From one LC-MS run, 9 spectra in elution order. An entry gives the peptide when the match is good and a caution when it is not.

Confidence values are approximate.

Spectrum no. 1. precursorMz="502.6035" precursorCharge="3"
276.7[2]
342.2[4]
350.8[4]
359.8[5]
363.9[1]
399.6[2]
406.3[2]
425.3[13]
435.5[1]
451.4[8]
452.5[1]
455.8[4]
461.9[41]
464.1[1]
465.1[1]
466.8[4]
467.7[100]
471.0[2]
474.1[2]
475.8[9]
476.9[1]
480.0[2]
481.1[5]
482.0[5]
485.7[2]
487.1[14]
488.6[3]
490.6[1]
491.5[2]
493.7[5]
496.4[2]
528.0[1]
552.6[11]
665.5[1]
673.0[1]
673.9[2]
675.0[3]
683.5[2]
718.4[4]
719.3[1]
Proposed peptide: no confident match
Measured neutral mass: 1504.789 Da

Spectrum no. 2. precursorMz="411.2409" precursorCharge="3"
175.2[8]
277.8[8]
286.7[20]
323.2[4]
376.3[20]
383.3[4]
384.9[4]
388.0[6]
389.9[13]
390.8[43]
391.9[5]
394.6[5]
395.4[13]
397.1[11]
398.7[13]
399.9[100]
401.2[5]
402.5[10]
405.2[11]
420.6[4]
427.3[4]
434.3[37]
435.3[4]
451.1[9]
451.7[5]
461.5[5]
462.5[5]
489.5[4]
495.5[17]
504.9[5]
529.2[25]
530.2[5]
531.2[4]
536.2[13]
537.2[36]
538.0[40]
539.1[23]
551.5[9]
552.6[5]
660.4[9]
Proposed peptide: (+304.21)-EPEALGRR
Assignment confidence: low, 45%
Measured neutral mass: 1230.701 Da
Peaks accounted for: 175.2 [y1+] | 286.7 [y5++] | 399.9 [y7++] | 434.3 [b1+] | 660.4 [b3+] | 529.2 [b7++] | 435.3 [b1+ M+1]

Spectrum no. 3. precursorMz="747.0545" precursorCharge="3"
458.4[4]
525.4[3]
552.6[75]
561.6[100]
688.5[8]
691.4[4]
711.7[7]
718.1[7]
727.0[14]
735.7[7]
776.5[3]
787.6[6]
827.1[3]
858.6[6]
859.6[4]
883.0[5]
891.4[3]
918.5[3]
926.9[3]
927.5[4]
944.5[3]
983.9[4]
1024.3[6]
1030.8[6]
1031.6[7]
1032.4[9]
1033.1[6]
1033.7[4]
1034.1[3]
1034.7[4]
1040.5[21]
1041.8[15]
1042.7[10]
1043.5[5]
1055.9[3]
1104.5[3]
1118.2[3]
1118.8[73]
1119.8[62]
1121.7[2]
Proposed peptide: no confident match
Measured neutral mass: 2238.142 Da

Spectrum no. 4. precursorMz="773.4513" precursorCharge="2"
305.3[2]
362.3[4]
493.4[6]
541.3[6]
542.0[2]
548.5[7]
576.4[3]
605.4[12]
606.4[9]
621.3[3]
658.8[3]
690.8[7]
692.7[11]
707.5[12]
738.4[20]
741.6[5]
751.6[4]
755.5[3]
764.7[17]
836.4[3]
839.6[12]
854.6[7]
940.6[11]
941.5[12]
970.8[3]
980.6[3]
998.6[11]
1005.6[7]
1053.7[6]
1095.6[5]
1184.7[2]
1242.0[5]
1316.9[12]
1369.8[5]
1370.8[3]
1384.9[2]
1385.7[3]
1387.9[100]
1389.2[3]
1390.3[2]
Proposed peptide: (+304.21)-VGDC(+57.02)VFIK(+304.21)
Assignment confidence: very low, 25%
Competing matches: (+304.21)-MGTPYLQK(+304.21) [very low, 10%]
The evidence is split between these peptides.
Measured neutral mass: 1544.888 Da
Peaks accounted for, assuming the first: 576.4 [b3+] | 1095.6 [b7+] | 764.7 [p-H2O++]

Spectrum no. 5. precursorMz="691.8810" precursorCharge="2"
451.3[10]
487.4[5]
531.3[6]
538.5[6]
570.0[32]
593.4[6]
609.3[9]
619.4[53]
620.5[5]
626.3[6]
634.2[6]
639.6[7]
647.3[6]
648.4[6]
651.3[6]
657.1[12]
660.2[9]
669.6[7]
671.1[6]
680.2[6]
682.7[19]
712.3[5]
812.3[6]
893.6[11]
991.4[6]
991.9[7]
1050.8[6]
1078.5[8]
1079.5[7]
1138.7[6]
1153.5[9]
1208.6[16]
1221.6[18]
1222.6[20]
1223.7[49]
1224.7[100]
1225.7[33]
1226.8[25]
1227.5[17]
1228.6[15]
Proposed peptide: (+304.21)-FALAWWER
Assignment confidence: very low, 35%
Measured neutral mass: 1381.747 Da
Peaks accounted for: 893.6 [b5+] | 1208.6 [b7+] | 682.7 [p-H2O++]

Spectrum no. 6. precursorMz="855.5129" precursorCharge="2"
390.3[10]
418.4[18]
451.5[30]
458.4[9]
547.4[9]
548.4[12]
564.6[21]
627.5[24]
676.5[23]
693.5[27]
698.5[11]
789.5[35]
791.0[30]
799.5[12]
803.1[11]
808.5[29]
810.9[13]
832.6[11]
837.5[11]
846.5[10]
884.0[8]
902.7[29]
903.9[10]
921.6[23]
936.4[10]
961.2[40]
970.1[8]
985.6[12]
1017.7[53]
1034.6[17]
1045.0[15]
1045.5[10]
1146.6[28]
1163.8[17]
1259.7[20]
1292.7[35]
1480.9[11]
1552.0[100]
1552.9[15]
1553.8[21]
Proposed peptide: no peptide assigned
Measured neutral mass: 1709.011 Da

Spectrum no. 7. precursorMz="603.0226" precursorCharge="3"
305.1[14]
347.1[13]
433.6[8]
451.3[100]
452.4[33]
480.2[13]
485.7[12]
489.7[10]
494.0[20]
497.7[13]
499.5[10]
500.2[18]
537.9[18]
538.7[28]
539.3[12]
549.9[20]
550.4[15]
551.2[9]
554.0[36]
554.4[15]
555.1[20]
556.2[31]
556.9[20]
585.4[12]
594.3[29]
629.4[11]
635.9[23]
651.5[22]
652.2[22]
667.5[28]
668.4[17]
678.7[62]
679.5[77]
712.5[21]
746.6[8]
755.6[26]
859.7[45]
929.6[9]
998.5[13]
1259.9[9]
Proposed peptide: no reliable match
Measured neutral mass: 1806.046 Da

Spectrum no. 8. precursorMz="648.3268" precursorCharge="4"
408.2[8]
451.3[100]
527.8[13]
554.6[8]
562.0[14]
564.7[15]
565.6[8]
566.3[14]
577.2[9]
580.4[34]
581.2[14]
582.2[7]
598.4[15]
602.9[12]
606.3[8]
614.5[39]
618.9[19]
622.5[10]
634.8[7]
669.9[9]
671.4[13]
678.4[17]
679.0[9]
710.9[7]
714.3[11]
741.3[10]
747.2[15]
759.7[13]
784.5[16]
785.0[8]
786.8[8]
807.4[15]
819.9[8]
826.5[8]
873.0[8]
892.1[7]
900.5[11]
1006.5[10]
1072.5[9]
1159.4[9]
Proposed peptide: not identified
Measured neutral mass: 2589.278 Da

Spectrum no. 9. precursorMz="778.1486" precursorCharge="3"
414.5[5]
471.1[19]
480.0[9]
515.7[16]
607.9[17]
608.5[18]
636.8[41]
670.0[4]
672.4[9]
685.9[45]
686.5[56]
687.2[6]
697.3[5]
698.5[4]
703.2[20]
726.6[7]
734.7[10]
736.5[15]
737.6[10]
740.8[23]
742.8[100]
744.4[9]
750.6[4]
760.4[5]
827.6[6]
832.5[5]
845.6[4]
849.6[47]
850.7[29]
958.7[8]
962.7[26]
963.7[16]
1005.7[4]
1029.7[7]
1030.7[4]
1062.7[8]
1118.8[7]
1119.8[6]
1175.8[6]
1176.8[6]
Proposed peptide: no reliable match
Measured neutral mass: 2331.424 Da

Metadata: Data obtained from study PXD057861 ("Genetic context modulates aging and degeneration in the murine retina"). Sample organism: Mus musculus. Sample conditions: material: retina; mixed conditions: nine mouse strains at 4, 12 and 18 months, both sexes, plus pooled carrier channel. Proteins were subjected to digestion with trypsin. Setup: Orbitrap Eclipse, CID. The fragment scans are low resolution (about ±0.5 m/z).